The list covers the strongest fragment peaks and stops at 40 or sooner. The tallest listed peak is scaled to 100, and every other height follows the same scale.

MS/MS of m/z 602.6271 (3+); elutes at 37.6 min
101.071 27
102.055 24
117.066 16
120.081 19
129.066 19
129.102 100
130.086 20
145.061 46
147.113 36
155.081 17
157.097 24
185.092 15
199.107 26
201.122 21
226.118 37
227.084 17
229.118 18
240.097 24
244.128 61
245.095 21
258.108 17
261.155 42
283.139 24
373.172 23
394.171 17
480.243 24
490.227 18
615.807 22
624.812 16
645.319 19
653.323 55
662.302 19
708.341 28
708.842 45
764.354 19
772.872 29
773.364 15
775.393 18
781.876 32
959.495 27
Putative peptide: SGVEQGP(+15.99)QVDKEQFNK 35%
Measured neutral mass: 1804.859 Da
Peak labels: 101.071 = imm Q, 102.055 = imm E, 117.066 = a2, 120.081 = imm F, 129.102 = y1-H2O, 130.086 = y1-NH3, 145.061 = b2, 147.113 = y1, 157.097 = internal GV, 201.122 = internal VE-CO, 226.118 = b3-H2O, 229.118 = internal VE, 240.097 = internal EQ-H2O, 244.128 = b3, 258.108 = internal EQ, 261.155 = y2, 373.172 = b4, 615.807 = y10-H2O++, 624.812 = y10++, 653.323 = y11++, 708.341 = y12-H2O++, 708.842 = y12-NH3++, 764.354 = b14-H2O++, 772.872 = y13-H2O++, 773.364 = b14++, 781.876 = y13++

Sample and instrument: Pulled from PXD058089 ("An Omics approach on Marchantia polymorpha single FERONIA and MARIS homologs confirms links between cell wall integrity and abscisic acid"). The sample was obtained from Marchantia polymorpha. The sample: run type: fraction series; material: thallus with rhizoids; pooled conditions: Tak-1, Tak-2, Mpfer-1, Mpmri-1; extract: strong cation exchange fractionation; fraction: SCX fraction 5. Proteolysis: trypsin. Mass spectrometer: Q Exactive Plus. Fragmentation method: HCD.